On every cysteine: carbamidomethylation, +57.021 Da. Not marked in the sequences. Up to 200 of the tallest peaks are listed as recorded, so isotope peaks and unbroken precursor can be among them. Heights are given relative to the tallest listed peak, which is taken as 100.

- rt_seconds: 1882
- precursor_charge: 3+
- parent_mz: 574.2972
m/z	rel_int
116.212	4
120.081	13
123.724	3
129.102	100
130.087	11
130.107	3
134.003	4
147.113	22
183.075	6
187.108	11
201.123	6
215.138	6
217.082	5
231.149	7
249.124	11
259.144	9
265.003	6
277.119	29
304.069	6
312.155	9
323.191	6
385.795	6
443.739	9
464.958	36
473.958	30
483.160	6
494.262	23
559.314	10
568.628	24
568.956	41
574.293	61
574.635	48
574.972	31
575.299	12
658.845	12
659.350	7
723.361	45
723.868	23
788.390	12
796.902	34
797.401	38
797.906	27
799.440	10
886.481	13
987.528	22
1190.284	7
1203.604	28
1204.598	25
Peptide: KFEISETSVNRGPEK (secure, 99%)
Theoretical neutral mass: 1719.8792 Da; Precursor error: -5.5 ppm; Share of listed intensity explained: 63%; Protein's organism: Homo sapiens; Measured neutral mass: 1719.870 Da; Residues the ladder does not order: F2-E3, S5-E6, V9-G12
Peak labels: imm. F at 120.081 | y1-H2O at 129.102 | y1-NH3 at 130.087 | y1-H2O iso1 at 130.107 | y1 at 147.113 | y3^2 at 187.108 | internal IS at 201.123 | internal SE at 217.082 | internal FE-CO at 249.124 | b2-NH3 at 259.144 | internal FE at 277.119 | y8^2 at 443.739 | y9^2 at 494.262 | precursor-NH3^3 at 568.628 | y12^2 at 658.845 | y12^2 iso1 at 659.350 | b13^2 at 723.361 | b13^2 iso1 at 723.868 | y14-NH3^2 at 788.390 | y14^2 at 796.902 | y14^2 iso1 at 797.401 | y14^2 iso2 at 797.906 | y7 at 799.440 | y8 at 886.481 | y9 at 987.528 | y11 at 1203.604 | y11 iso1 at 1204.598

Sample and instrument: The sample under study is from Homo sapiens. Tandem mass spectra were obtained by HCD.